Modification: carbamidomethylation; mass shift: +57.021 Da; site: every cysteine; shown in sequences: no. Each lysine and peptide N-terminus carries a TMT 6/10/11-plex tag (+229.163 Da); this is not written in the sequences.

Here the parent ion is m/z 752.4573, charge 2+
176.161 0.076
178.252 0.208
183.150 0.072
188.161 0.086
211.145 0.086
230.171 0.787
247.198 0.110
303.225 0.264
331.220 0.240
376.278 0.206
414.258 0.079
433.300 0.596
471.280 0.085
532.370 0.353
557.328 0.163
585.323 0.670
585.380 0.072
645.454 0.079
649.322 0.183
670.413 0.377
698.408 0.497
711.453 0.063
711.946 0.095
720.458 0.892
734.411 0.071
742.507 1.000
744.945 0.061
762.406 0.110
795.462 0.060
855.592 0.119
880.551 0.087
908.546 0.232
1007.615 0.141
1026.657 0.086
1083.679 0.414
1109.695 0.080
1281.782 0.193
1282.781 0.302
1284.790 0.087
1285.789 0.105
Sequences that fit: {"TM(ox)GNLPLVGK": 0.99}
Mods: oxidation on M2
Chemical formula: C61[13C]8H120N14[15N]2O18S
Intensity explained: 72%
Cleavages seen: 8 of 9
Protein match: Histidinol-phosphate aminotransferase (hisC, B8FP20)
Residues: 327-336
Protein's organism: Desulfitobacterium hafniense
Measured neutral mass: 1502.900 Da
Interpreted peaks: 230.171 (cleaved tag), 303.225 (a1), 331.220 (b1), 376.278 (y1), 414.258 (b2-64), 433.300 (y2), 471.280 (b3-64), 532.370 (y3), 585.323 (b4-64), 645.454 (y4), 649.322 (b4), 698.408 (b5-64), 720.458 (precursor-64^2), 734.411 (a5), 742.507 (y5), 762.406 (b5), 795.462 (b6-64), 855.592 (y6), 908.546 (b7-64), 1007.615 (b8-64), 1026.657 (y8), 1109.695 (y9-64)

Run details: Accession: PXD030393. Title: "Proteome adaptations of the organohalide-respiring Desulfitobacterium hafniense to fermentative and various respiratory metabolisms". This sample is of Desulfitobacterium hafniense DCB-2 origin. Recorded for this sample: strain: DCB-2; material: cells; extract: OFF-Gel peptide fraction; fraction: 12. Protein digestion was performed with trypsin. Measured on Orbitrap Fusion Lumos (HCD).